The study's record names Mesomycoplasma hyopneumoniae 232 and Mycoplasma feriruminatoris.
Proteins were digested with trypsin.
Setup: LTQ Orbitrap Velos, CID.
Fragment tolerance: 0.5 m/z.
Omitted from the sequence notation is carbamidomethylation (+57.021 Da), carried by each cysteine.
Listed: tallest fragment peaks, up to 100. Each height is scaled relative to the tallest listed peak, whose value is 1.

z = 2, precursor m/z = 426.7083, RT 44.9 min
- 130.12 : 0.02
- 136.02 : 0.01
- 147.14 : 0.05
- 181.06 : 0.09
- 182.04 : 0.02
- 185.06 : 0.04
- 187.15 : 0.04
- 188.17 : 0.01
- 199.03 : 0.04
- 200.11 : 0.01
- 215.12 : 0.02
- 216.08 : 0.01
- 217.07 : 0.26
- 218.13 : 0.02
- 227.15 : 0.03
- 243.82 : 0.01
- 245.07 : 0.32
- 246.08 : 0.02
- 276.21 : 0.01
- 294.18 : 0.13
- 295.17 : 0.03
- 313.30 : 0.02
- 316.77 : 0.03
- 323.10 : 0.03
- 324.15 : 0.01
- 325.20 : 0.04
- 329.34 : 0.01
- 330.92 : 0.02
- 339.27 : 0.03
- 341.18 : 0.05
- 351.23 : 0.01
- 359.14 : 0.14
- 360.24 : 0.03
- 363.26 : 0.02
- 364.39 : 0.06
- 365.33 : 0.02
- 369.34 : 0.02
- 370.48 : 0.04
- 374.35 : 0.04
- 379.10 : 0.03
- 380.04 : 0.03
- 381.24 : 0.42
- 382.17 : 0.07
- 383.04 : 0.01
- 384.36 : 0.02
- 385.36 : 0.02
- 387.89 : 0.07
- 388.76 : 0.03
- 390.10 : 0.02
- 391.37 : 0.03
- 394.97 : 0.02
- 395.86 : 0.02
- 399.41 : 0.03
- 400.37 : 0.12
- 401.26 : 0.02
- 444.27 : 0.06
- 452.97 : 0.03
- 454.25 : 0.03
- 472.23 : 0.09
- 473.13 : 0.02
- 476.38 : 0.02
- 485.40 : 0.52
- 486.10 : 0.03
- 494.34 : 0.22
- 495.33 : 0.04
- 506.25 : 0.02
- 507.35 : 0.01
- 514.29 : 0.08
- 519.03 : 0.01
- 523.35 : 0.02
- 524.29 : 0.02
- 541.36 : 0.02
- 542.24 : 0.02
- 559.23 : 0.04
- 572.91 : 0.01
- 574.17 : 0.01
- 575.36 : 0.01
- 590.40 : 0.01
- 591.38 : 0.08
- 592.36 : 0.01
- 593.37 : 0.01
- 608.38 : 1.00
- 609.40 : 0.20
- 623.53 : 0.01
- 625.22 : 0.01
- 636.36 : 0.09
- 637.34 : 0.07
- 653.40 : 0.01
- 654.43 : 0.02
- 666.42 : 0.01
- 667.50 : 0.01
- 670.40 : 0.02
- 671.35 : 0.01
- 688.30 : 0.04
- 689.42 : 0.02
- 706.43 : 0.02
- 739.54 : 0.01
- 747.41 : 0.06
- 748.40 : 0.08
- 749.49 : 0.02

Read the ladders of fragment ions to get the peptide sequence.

Precursor (2+) at m/z 426.7083: neutral mass 851.402 Da.

Take water plus a proton (19.018) as the start and read the y series from the C-terminus:
y1 147.14: +128.12 = K/Q
y2 294.18: +147.04 = F
y3 381.24: +87.06 = S
y4 494.34: +113.10 = L/I
y5 608.38: +114.04 = N
Gap between the last y ion and the whole peptide (MH+): 244.03 = tentatively D + E, or F + P, or L/I + M, or M(+15.99) + P, order unknown

b series read N-terminus first; origin at a proton (1.007):
b2 245.07: +244.06 = tentatively D + E, or F + P, or L/I + M, or M(+15.99) + P, order unknown
b3 359.14: +114.07 = N
b4 472.23: +113.09 = L/I
b5 559.23: +87.00 = S
b6 706.43: +147.20 = F
From the end of the b ladder to the whole peptide (MH+, less water): 127.97 = K/Q

Together the steps give [244.06 Da]NLSF(K/Q), with each open stretch written as its mass. I and L are not distinguished.

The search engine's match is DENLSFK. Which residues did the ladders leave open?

244.06 = DE (calculated 244.070)
Calculated mass 851.402 Da; observed 851.402 Da.

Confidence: 99%
Assigned peaks: 147.14: y_1+, 294.18: y_2+, 381.24: y_3+, 494.34: y_4+, 608.38: y_5+, 245.07: b_2+, 359.14: b_3+, 472.23: b_4+, 559.23: b_5+, 706.43: b_6+, 363.26: y_3-H2O+, 591.38: y_5-NH3+, 227.15: b_2-H2O+, 341.18: b_3-H2O+, 454.25: b_4-H2O+, 542.24: b_5-NH3+, 688.30: b_6-H2O+, 217.07: a_2+, 444.27: a_4+, 360.24: b_3+ isotope, 382.17: y_3+ isotope, 473.13: b_4+ isotope, 495.33: y_4+ isotope, 592.36: y_5-NH3+ isotope, 609.40: y_5+ isotope, 689.42: b_6-H2O+ isotope